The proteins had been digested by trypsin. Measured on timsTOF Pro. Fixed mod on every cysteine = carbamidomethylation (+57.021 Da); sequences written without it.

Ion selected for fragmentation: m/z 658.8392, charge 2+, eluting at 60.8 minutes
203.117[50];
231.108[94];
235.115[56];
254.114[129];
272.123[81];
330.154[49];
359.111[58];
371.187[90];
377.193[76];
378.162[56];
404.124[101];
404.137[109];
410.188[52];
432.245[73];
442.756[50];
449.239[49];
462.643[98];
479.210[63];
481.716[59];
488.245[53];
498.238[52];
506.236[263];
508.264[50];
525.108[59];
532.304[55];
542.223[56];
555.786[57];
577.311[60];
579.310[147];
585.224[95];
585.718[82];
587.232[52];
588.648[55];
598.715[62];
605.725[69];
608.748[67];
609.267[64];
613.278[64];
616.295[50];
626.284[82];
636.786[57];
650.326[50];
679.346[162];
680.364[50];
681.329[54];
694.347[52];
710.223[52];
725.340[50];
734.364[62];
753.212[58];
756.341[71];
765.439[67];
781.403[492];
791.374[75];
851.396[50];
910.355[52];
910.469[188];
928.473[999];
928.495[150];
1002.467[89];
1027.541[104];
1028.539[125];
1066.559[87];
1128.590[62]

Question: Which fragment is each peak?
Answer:
- 432.245: y4
- 579.310: y5
- 680.364: y6
- 781.403: y7
- 928.473: y8
- 1027.541: y9
- 1128.590: y10
- 910.469: y8-18
- 272.123: b3-18
- 371.187: b4-18
- 650.326: precursor-17(2+)
- 378.162: int(TFE)
- 449.239: int(TTVF)
- 479.210: int(TTFE)
- 1028.539: y9 iso1

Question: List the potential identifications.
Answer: STTVFTTFEVGK (0.99)

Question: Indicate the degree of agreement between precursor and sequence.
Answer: The deviation from the calculated m/z of 658.8403 is -1.6 ppm.

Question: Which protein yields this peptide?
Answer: Alpha-2-macroglobulin-P-like (LOC113048754, A0A6P6K2G3, Carassius auratus), residues 333 to 344 (not unique: other genes encoding it, 1).

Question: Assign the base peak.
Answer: What appears at m/z 928.473 is y8, namely the last 8 residues (FTTFEVGK), charge 1+.

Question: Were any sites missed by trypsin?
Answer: None present.